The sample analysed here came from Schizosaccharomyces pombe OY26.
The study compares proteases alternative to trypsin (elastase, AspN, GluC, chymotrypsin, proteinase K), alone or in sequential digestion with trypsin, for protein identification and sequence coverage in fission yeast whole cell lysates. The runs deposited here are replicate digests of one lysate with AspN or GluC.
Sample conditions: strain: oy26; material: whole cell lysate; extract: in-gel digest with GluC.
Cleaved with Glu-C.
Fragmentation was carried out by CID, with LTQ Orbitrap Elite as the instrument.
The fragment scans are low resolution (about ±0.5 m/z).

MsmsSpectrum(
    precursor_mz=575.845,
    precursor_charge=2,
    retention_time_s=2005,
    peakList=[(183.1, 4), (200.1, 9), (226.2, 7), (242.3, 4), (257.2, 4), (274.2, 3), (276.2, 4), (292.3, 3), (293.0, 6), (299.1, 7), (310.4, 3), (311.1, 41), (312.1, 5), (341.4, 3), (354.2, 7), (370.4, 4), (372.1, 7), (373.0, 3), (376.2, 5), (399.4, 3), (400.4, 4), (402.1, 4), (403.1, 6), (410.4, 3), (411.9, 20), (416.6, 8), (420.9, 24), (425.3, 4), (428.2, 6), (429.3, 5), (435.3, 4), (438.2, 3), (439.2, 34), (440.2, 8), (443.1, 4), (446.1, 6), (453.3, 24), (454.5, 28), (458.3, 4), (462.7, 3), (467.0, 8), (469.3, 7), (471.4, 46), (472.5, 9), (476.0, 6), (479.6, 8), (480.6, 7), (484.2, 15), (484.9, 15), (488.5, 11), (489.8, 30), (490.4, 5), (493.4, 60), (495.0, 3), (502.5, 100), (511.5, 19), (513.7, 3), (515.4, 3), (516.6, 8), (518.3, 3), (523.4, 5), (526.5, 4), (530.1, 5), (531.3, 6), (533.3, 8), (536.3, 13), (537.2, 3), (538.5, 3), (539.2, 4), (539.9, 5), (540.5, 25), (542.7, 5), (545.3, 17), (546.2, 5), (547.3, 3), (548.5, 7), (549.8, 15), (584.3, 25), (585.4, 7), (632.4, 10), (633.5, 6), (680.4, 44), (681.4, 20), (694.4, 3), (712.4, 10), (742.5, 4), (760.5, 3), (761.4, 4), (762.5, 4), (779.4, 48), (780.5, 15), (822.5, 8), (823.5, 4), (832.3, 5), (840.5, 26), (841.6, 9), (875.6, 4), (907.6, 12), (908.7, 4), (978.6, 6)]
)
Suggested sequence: ATAKVIKKYE, probability 0.99
PTMs: none
Calculated mass: 1149.6758 Da
Share of listed intensity explained: 57%
Backbone bonds with an ion: 9 of 9
Precursor neutral mass: 1149.675 Da
Labelled peaks: b3-H2O 226.2, y2-H2O 293.0, y2 311.1, b4-H2O 354.2, b4 372.1, b8++ 420.9, y3 439.2, y3 13C 440.2, b5-H2O 453.3, y7++ 454.5, b5 471.4, b5 13C 472.5, y8++ 489.8, b9++ 502.5, y9++ 540.5, b6 584.3, b6 13C 585.4, y5 680.4, y5 13C 681.4, b7-H2O 694.4, b7 712.4, y6-H2O 761.4, y6 779.4, y6 13C 780.5, b8-H2O 822.5, b8 840.5, b8 13C 841.6, y7 907.6, y7 13C 908.7, y8 978.6